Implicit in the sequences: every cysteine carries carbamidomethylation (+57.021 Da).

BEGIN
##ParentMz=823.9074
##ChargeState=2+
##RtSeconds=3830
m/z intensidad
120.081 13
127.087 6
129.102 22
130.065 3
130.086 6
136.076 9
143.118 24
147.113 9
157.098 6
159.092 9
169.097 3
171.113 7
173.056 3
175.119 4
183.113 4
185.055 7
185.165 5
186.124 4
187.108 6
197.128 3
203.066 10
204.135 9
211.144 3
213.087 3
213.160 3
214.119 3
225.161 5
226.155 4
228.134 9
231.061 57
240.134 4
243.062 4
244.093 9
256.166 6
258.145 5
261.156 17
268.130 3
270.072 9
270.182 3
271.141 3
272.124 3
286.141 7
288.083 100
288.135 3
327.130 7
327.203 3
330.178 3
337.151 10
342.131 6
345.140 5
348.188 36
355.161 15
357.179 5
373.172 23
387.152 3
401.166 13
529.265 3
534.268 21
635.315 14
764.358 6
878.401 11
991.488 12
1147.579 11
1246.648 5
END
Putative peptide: DDGIVGVLNETWSGGK
Estimated confidence: 99%
Modifications: none; Chemical formula: C71H111N19O26; Error: +3.3 ppm; Cleavages seen: 13 of 15; Stretches of unproven order: G6-V7
Marked peaks: y1-H2O at 129.102, y1-NH3 at 130.086, int GI-CO at 143.118, y1 at 147.113, int VG at 157.098, immonium W at 159.092, int GI at 171.113, int DG at 173.056, int IV-CO at 185.165, y2-H2O at 186.124, y2-NH3 at 187.108, a2 at 203.066, y2 at 204.135, int IV at 213.160, int LN at 228.134, b2 at 231.061, int NE at 244.093, int VGV at 256.166, y3 at 261.156, b3-H2O at 270.072, int GIV at 270.182, int DGI at 286.141, b3 at 288.083, int TW at 288.135, int NET-H2O at 327.130, int VLN at 327.203, y4-H2O at 330.178, int NET at 345.140, y4 at 348.188, int LNE at 357.179, a4 at 373.172, b4 at 401.166, y5 at 534.268, y6 at 635.315, y7 at 764.358, y8 at 878.401, y9 at 991.488, y11 at 1147.579, y12 at 1246.648

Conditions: Digestion protease: trypsin. Fragmentation by HCD.